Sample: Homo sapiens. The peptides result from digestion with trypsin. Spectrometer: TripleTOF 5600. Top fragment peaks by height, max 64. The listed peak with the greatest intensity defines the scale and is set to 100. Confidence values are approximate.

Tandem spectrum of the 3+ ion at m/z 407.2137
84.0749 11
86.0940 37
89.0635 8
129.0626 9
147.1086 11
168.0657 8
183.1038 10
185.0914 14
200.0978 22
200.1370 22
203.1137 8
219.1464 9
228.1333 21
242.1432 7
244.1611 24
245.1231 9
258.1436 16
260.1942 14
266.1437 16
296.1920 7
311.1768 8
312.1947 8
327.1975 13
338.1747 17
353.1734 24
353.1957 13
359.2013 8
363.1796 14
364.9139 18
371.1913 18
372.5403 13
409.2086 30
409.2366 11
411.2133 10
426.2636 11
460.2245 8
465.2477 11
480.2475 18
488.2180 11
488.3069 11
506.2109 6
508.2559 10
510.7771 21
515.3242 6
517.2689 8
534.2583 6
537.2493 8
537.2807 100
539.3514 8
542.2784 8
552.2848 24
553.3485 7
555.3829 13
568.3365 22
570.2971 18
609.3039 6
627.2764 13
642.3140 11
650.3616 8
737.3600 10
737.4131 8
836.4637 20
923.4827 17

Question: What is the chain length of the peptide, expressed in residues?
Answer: Residue count: 12.

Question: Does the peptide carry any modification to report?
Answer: No.

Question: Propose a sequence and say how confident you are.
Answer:
1. AQPSVSLGAAYR: secure, 98%

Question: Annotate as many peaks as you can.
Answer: 86.0940 [imm L/I], 258.1436 [internal SLG], 371.1913 [internal PSVS], 465.2477 [b5-H2O], 480.2475 [y4], 510.7771 [y10 2+], 537.2807 [y5], 552.2848 [b6-H2O], 570.2971 [b6], 650.3616 [y6], 836.4637 [y8], 923.4827 [y9]

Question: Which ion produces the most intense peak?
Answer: m/z 537.2807 represents y5, namely the last 5 residues (GAAYR), charge 1+.